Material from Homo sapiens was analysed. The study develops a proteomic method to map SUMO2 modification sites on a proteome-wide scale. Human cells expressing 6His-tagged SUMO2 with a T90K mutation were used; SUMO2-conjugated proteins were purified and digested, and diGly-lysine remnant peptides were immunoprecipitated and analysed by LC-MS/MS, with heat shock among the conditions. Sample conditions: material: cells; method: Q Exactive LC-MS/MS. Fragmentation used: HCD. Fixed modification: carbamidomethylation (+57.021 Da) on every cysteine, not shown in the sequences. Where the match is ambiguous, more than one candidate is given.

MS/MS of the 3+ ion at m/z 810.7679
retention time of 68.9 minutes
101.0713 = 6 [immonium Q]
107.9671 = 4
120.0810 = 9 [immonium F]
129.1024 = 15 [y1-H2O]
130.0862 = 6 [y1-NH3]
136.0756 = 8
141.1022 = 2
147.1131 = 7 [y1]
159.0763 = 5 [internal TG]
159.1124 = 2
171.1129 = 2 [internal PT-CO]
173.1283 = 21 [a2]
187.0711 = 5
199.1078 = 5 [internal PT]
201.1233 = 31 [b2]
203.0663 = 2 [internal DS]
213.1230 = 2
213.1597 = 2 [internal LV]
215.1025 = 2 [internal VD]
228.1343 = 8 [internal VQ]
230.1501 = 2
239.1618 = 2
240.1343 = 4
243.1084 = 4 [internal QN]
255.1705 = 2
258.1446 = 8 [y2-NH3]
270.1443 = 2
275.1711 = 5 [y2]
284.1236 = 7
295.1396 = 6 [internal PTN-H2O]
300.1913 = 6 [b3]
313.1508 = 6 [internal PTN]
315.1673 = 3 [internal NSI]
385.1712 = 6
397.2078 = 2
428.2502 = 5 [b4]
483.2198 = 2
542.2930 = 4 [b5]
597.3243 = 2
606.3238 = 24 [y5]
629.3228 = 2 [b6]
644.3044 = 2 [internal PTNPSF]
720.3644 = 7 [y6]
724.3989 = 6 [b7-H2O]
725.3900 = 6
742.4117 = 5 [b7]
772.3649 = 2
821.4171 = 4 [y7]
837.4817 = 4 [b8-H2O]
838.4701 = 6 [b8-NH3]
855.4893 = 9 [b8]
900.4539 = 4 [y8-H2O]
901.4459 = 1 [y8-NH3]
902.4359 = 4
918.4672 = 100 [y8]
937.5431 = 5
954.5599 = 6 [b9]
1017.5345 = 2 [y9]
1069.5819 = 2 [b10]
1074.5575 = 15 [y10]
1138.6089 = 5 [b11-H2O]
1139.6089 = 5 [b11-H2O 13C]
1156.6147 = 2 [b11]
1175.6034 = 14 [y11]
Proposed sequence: SLVQNSILVDSVTGVPTNPSFQK
Estimated probability: 99%
Formula: C107H176N28O36 | Calculated monoisotopic mass: 2429.2802 Da | Precursor mass error: +0.7 ppm | Intensity explained: 85% | Bonds covered: 19 of 22 | Protein match: Cyclin-T2 (CCNT2, O60583) | Protein positions: 281-303